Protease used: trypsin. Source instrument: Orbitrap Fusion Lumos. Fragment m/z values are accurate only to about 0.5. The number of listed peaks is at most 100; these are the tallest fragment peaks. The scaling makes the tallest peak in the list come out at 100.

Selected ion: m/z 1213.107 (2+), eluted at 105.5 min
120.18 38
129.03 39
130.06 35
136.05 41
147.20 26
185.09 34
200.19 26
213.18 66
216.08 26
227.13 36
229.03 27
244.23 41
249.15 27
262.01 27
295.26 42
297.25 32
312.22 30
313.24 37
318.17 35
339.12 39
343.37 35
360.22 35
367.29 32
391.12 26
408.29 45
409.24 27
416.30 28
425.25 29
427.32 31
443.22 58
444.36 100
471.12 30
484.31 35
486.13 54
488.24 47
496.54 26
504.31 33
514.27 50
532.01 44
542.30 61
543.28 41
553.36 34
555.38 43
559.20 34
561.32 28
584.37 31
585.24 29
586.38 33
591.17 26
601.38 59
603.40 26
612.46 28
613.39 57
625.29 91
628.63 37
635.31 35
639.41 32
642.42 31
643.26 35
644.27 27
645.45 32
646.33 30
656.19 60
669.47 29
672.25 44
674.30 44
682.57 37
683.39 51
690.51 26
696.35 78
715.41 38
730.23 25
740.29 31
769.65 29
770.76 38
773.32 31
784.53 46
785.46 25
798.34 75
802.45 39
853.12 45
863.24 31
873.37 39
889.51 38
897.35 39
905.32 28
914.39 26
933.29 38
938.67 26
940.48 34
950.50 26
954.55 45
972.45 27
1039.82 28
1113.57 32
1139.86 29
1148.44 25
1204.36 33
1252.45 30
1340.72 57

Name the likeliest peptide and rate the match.
QAPDFTAAAVLGSGEIVENFNFK
Reliability: 99%

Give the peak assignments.
798.34 (y6) | 542.30 (b5-NH3) | 1340.72 (y12) | 408.29 (y3) | 954.55 (b10-H2O) | 555.38 (y4) | 897.35 (y7) | 802.45 (b8) | 873.37 (b9) | 120.18 (F immonium) | 559.20 (b5) | 1204.36 (parent-H2O 2+) | 1113.57 (y21 2+) | 297.25 (b3) | 642.42 (y11 2+ or b6-H2O) | 1139.86 (y9) | 669.47 (y5) | 972.45 (b10) | 147.20 (y1) | 200.19 (b2)

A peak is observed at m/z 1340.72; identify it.
The peak at m/z 1340.72 belongs to y12, i.e. the last 12 residues (GSGEIVENFNFK), charge 1+.

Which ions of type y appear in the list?
y1, y3, y4, y5, y6, y7, y9, y12 and y21.

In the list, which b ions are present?
b2, b3, b5, b8, b9 and b10.

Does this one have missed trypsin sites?
None.